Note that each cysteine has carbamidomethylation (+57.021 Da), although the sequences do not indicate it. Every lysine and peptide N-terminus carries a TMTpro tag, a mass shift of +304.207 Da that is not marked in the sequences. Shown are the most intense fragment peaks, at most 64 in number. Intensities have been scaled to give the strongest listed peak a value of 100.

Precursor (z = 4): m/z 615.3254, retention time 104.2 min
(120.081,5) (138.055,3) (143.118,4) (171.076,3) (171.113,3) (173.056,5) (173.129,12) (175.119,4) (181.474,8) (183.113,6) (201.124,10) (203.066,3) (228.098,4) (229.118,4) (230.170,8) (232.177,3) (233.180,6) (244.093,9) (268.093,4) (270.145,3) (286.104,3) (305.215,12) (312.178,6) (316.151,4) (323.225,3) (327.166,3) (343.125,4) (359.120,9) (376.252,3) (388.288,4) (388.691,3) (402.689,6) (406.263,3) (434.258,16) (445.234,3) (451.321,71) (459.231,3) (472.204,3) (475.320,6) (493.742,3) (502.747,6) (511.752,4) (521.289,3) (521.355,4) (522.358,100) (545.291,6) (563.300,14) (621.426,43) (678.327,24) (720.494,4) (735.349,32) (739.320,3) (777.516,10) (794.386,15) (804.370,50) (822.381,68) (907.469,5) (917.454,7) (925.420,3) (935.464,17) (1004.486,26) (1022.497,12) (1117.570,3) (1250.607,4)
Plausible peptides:
  EEDGSLSLDGADSTGVVAK - secure
Modifications: only the fixed ones | Molecular formula: C91[13C]14H174N22[15N]4O40 | Error: -0.3 ppm | Explained intensity: 83% | Cleavages seen: 13 of 18 | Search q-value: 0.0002 | Measured neutral mass: 2457.272 Da | Residues the ladder does not order: L8-D9, G10-T14
Annotation: 451.321 y1, 522.358 y2, 621.426 y3, 720.494 y4, 777.516 y5, 434.258 b1, 563.300 b2, 678.327 b3, 735.349 b4, 822.381 b5, 935.464 b6, 1022.497 b7, 1250.607 b9, 545.291 b2-H2O, 804.370 b5-H2O, 917.454 b6-H2O, 1004.486 b7-H2O, 1117.570 b8-H2O, 406.263 a1, 794.386 a5, 907.469 a6, 143.118 internal VA-CO, 171.113 internal VA, 173.056 internal DG, 173.129 internal SL-CO, 183.113 internal SL-H2O, 201.124 internal SL, 203.066 internal DS, 229.118 internal LD, 244.093 internal DGA, 316.151 internal SLD, 359.120 internal DGAD, 305.215 intact tag

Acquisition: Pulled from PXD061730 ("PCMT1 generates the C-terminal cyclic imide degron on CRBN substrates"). The study covers Homo sapiens and Mus musculus. Urea lysis, reduction and alkylation, methanol-chloroform precipitation, Lys-C/trypsin digestion, TMTpro 16-plex labelling, high-pH reverse-phase fractionation into 20 pooled fractions, LC-MS/MS on an Orbitrap Eclipse. Sample details: run type: fraction series; material: hippocampus; tmt channels: wild type and Crbn knockout mice (4 each); fraction: 10. The protease here was trypsin. Note that the data were acquired on Orbitrap Eclipse with HCD fragmentation.